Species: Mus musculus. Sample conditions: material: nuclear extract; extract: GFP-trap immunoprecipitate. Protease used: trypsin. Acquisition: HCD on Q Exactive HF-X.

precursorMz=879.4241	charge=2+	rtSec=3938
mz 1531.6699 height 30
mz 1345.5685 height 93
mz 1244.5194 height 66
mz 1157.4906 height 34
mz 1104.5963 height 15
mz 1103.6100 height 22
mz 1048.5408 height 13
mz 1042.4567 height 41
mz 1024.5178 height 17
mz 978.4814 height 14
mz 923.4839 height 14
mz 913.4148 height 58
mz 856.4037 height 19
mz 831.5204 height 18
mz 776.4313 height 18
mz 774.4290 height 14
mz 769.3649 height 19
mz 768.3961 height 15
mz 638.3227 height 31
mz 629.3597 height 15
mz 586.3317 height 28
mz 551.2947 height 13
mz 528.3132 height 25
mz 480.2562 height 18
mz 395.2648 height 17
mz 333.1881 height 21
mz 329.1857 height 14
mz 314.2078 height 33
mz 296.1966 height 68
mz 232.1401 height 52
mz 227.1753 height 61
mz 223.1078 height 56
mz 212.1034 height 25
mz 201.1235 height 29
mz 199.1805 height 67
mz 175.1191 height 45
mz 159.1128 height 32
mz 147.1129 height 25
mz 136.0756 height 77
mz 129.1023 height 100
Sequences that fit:
1. LLSVTSDEGSMSAFTGR (very strong)
Modified residues: none; Formula: C73H120N20O28S; Mass error: +2.0 ppm; Bonds covered: 15 of 16; Source protein: Histone acetyltransferase KAT6B (Kat6b, Q8BRB7); Residues: 354-370; Order not shown by the fragments: none
Ion assignments: [(175.1191, "y1+ +R"), (232.1401, "y2+ +G"), (333.1881, "y3+ +T"), (480.2562, "y4+ +F"), (551.2947, "y5+ +A"), (638.3227, "y6+ +S"), (769.3649, "y7+ +M"), (856.4037, "y8+ +S"), (913.4148, "y9+ +G"), (1042.4567, "y10+ +E"), (1157.4906, "y11+ +D"), (1244.5194, "y12+ +S"), (1345.5685, "y13+ +T"), (1531.6699, "y15+ +SV"), (227.1753, "b2+ +LL"), (314.2078, "b3+ +S"), (296.1966, "b3-H2O+"), (395.2648, "b4-H2O+"), (199.1805, "a2+"), (201.1235, "internal-LS")]